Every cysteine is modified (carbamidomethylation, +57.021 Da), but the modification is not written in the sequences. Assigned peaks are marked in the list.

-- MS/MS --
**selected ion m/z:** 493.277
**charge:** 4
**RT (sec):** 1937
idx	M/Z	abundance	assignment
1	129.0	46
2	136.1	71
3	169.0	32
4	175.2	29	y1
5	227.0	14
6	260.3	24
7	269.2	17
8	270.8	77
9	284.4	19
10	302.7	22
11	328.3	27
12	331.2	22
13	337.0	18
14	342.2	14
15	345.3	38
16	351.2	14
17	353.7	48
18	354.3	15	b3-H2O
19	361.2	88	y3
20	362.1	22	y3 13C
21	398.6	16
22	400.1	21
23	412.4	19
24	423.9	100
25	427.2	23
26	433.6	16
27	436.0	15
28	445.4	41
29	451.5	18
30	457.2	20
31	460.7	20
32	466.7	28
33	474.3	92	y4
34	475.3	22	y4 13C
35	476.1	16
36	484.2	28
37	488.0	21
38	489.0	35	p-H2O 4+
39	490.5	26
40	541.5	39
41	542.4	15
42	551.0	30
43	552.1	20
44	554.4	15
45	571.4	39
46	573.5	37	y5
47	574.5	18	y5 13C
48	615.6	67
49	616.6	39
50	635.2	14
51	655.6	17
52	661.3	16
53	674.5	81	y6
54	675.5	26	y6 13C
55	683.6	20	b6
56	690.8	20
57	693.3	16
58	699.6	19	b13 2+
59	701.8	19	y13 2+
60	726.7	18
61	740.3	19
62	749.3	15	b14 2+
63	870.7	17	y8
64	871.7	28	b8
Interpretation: SRKPVDGMTKPVTVLGER 0.99
PTMs: none
Theoretical neutral mass: 1969.0779 Da
Share of listed intensity explained: 31%
Bonds covered: 9 of 17
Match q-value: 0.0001
Source protein: DNA gyrase subunit B (gyrB, A0A2N9ARK0)
Observed mass: 1969.079 Da
Order not shown by the fragments: S1-V5, G7-M8, T9-K10, P11-V12, G16-E17

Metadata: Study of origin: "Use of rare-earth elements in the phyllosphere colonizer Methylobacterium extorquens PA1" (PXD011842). Taxonomy: Methylorubrum extorquens PA1. Sample conditions: strain: PA1; material: bacterial cells. Protease used: trypsin. Acquisition details: instrument Orbitrap Fusion, fragmentation HCD. Fragment masses are of low resolution, good to about 0.5 m/z.